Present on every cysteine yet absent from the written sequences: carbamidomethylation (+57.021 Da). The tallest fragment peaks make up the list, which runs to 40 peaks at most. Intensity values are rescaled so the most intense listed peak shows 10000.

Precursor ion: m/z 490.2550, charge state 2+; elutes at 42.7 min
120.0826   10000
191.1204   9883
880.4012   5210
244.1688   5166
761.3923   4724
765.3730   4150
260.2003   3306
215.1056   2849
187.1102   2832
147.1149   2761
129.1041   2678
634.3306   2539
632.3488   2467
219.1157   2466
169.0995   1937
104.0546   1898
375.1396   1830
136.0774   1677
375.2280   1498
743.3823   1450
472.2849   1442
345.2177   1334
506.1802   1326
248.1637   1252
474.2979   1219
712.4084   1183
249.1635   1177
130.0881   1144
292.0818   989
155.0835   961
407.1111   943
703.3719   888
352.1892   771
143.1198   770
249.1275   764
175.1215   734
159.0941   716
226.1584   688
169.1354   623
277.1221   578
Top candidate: AFETWTPK, probability 99%
Modifications: none
Chemical formula: C47H66N10O13
Monoisotopic mass: 978.4811 Da
Precursor error: +14.7 ppm
Bond coverage: 5 of 7
From protein: Foldase protein PrsA (prsA, A0AAW9K2S6)
Position in protein: 132-139
Measured neutral mass: 978.495 Da
Peak labels:
* 120.0826 = imm. F
* 129.1041 = y1-H2O+
* 130.0881 = y1-NH3+
* 147.1149 = y1+
* 159.0941 = imm. W
* 191.1204 = a2+
* 219.1157 = b2+
* 226.1584 = y2-H2O+
* 244.1688 = y2+
* 249.1275 = FE-CO internal
* 277.1221 = FE internal
* 345.2177 = y3+
* 632.3488 = y5+
* 743.3823 = y6-H2O+
* 761.3923 = y6+
Apparently also in the isolation window: VDMCVDLK/2 at m/z 490.24, with b2+ 215.1056, y2+ 260.2003, y3+ 375.2280, y4+ 474.2979, b4+ 506.1802, y5+ 634.3306, y6+ 765.3730, y7+ 880.4012

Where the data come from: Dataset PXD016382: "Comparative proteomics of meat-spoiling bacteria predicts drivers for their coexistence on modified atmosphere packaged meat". Experimental condition: material: bacterial cells; medium: meat simulation medium; time: exponential growth phase. Peptides were generated by digestion with trypsin. Measured on Q Exactive HF-X (HCD).